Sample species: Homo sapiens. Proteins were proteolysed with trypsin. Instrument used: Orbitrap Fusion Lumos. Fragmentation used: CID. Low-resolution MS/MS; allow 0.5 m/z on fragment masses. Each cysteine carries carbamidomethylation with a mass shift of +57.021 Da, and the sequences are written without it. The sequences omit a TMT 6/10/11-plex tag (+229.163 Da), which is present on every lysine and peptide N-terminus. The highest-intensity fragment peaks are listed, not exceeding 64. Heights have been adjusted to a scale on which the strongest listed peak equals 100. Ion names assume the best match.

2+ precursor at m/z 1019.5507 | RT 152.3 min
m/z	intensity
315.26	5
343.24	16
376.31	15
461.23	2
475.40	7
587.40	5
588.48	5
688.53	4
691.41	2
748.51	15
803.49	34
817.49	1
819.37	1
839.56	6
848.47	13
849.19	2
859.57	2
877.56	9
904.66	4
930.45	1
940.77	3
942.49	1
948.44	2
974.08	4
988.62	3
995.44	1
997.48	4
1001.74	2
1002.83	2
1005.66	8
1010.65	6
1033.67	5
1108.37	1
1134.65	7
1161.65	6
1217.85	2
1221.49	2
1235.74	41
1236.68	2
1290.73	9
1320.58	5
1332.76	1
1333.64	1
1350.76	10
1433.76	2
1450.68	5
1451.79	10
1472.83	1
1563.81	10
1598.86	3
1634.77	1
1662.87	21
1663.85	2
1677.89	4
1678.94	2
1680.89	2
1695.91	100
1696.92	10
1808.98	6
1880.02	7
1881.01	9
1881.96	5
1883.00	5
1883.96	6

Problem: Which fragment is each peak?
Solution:
  315.26 a1
  343.24 b1
  376.31 y1
  475.40 y2
  587.40 b3
  588.48 y3
  688.53 b4
  748.51 y4
  803.49 b5
  839.56 y12-H2O^2
  848.47 y12^2
  859.57 y5-H2O
  877.56 y5
  904.66 b6
  988.62 y6-NH3
  1005.66 y6
  1010.65 parent-H2O^2
  1033.67 b7
  1134.65 y7
  1161.65 b8
  1235.74 y8
  1236.68 y8+i
  1290.73 b9
  1332.76 y9-H2O
  1350.76 y9
  1450.68 b10
  1451.79 y10
  1563.81 b11
  1598.86 y11
  1662.87 b12
  1663.85 b12+i
  1677.89 y12-H2O
  1695.91 y12
  1696.92 y12+i

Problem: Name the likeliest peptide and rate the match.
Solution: LPFTDTEQECLVK
Conf.: 99%
Next best: nothing close

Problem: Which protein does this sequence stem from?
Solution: Protein ELYS (AHCTF1, Q8WYP5), residues 928 to 940.